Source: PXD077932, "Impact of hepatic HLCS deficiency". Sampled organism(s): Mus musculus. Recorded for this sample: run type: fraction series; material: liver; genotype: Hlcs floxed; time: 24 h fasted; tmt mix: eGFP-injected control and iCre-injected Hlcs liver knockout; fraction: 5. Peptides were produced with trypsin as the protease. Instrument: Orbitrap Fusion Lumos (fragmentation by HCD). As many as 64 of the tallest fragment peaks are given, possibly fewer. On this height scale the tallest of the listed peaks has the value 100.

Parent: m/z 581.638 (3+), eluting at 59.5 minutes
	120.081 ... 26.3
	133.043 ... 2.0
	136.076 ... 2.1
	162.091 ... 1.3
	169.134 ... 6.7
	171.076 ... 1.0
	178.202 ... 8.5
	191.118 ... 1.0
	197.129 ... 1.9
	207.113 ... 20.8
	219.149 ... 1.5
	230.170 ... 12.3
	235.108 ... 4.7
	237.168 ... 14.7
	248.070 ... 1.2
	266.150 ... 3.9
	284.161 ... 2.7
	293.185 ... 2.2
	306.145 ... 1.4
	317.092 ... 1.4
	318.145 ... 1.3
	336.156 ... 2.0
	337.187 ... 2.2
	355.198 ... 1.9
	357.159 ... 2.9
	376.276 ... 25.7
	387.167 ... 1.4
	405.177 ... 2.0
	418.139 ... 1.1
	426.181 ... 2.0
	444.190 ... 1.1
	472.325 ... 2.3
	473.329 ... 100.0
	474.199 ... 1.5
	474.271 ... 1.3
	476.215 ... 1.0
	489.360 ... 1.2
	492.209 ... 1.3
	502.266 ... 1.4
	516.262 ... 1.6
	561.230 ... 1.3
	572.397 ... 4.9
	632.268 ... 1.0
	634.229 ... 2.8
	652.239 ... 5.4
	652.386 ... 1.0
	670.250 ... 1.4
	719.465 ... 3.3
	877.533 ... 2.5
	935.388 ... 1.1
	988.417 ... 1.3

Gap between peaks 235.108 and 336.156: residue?
With a residue mass of 101.048, threonine (T) matches the gap of 101.048.

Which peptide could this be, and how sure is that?
SFTSSC[Carbamidomethyl]PVSAFVPK[TMT6plex]
Conf.: 99%
Alternative assignments: none

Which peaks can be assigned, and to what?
{"Imm-F": 120.081, "Imm-C(cam)": 133.043, "int. PV-28": 169.134, "int. PV": 197.129, "a2": 207.113, "cleaved tag": 230.170, "b2": 235.108, "y2^2": 237.168, "int. SC[Carbamidomethyl]": 248.070, "int. PVS-18": 266.150, "int. PVS": 284.161, "int. SAF": 306.145, "b3-18": 318.145, "b3": 336.156, "int. PVSA": 355.198, "int. C[Carbamidomethyl]PV": 357.159, "y1": 376.276, "b4-18": 405.177, "int. SC[Carbamidomethyl]PV": 444.190, "y2": 473.329, "b5-18": 492.209, "int. PVSAF": 502.266, "y3": 572.397, "b6-18": 652.239, "b6": 670.250, "y4": 719.465, "y6": 877.533, "b9-18": 935.388}

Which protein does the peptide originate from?
Oxaloacetate tautomerase FAHD1, mitochondrial (Fahd1, Q8R0F8), residues 121 to 134.